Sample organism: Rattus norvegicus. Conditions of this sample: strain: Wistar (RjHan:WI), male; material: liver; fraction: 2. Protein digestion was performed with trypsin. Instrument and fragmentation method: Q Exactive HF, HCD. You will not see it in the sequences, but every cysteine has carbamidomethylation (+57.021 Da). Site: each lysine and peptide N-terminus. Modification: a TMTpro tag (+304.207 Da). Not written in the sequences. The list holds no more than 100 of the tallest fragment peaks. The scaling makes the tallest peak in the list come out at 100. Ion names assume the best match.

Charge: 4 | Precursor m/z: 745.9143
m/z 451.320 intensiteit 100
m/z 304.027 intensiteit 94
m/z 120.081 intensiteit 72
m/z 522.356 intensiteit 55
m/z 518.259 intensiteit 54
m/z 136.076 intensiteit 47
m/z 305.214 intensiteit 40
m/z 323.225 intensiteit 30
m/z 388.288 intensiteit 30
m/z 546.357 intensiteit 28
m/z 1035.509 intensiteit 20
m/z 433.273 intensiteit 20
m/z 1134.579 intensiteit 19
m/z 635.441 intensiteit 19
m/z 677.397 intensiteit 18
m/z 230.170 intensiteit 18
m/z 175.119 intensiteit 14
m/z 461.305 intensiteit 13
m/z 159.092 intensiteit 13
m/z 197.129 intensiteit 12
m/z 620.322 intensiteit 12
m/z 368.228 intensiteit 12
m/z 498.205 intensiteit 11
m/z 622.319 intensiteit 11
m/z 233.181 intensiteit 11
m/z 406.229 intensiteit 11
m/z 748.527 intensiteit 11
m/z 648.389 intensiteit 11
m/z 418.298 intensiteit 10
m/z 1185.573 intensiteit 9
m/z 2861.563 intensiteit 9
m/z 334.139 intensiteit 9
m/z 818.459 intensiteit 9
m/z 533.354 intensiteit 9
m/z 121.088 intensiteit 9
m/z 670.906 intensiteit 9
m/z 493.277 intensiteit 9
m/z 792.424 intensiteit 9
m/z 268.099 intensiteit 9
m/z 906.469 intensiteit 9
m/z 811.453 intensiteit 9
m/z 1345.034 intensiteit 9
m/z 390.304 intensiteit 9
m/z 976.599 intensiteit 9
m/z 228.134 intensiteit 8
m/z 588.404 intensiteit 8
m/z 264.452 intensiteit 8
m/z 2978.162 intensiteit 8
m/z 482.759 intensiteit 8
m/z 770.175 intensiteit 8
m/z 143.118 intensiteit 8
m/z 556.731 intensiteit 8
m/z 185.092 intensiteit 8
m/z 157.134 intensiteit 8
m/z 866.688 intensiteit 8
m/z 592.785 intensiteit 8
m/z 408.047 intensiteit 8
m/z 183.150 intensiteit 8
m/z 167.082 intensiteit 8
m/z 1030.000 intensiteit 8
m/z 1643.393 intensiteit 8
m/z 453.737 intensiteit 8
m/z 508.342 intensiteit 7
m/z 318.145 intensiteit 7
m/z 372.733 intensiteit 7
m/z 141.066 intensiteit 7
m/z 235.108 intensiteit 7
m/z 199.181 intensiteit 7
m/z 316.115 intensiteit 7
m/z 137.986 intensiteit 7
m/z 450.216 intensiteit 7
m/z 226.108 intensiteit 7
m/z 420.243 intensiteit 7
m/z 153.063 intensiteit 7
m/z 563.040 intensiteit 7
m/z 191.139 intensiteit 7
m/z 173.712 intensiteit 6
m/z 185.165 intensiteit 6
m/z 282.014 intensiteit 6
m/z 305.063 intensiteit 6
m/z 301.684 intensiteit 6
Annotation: 451.320 -> y1 | 120.081 -> Imm-F | 522.356 -> y2 | 136.076 -> Imm-Y | 305.214 -> cleaved tag | 546.357 -> b2 | 1035.509 -> b6 | 433.273 -> b1 | 1134.579 -> b7 | 635.441 -> y3 | 677.397 -> b3 | 748.527 -> y4 | 792.424 -> b4 | 906.469 -> b5 | 508.342 -> y7-18^2
Candidates:
1. QLMDNEVLMAFTSYATIILAK [confident]
Formula: C123[13C]14H224N26[15N]4O38S2
Theoretical neutral mass: 2979.6310 Da
Share of listed intensity explained: 39%
Source protein: Microsomal glutathione S-transferase 1 (Mgst1, P08011)
Order not shown by the fragments: L8-I17